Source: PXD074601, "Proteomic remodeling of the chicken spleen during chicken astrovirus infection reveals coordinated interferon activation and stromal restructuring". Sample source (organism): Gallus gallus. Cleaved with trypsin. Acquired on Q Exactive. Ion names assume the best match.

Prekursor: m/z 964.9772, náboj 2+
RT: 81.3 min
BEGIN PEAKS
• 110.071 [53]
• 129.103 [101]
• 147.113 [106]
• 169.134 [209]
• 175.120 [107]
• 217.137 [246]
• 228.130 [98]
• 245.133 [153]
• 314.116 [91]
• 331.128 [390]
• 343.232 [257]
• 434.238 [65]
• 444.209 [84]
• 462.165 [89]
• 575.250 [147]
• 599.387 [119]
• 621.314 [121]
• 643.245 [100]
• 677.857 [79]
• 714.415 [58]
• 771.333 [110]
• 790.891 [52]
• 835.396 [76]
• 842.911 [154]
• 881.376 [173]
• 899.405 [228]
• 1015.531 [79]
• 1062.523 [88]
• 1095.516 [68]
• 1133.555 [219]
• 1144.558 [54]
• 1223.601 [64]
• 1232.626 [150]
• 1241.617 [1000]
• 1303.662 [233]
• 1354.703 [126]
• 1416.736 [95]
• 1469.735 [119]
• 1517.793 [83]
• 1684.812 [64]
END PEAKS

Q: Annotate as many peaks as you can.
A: {"147.113": "y1 +K", "343.232": "y3 +PV", "599.387": "y5 +KQ", "714.415": "y6 +D", "1015.531": "y8 +DW", "1144.558": "y9 +E", "1241.617": "y10 +P", "621.314": "y10 2+", "1354.703": "y11 +L", "677.857": "y11 2+", "1469.735": "y12 +D", "1684.812": "y14 +SQ", "842.911": "y14 2+", "245.133": "b2 +LM", "575.250": "b5 +SQD", "129.103": "y1-H2O", "1223.601": "y10-H2O", "790.891": "y13-NH3 2+", "217.137": "a2", "331.128": "int SQD", "444.209": "int SQDL", "462.165": "int MSQD", "771.333": "int PEDWDK"}

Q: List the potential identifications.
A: LMSQDLPEDWDKQPVK (99%)

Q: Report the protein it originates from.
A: Protein disulfide-isomerase (P4HB, P09102), residues 360 to 375 (not unique: other genes encoding it, 1).

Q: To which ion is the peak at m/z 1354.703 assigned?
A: The signal at m/z 1354.703 is annotated y11: the last 11 residues (LPEDWDKQPVK), charge 1+.